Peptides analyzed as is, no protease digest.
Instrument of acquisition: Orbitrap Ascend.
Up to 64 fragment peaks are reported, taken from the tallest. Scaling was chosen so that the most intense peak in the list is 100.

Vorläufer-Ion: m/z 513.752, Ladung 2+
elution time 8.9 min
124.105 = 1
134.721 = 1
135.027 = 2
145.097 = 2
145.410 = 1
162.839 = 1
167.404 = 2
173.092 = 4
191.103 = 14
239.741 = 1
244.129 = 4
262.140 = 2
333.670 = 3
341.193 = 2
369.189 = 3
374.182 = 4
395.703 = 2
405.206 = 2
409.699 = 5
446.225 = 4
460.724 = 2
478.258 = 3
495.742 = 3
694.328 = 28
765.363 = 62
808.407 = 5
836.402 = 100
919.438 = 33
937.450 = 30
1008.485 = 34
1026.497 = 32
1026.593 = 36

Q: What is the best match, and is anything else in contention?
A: SPRHSEAATA
Confidence: 99%

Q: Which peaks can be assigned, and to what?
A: 191.103: y2; 262.140: y3; 341.193: b3; 478.258: b4; 694.328: b6; 765.363: b7; 836.402: b8; 937.450: b9; 173.092: y2-H2O; 244.129: y3-H2O; 374.182: b7-H2O^2; 409.699: b8-H2O^2; 919.438: b9-H2O; 808.407: a8; 1026.497: precursor

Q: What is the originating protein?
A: Heterogeneous nuclear ribonucleoprotein D0 (HNRNPD, Q14103), residues 83 to 92.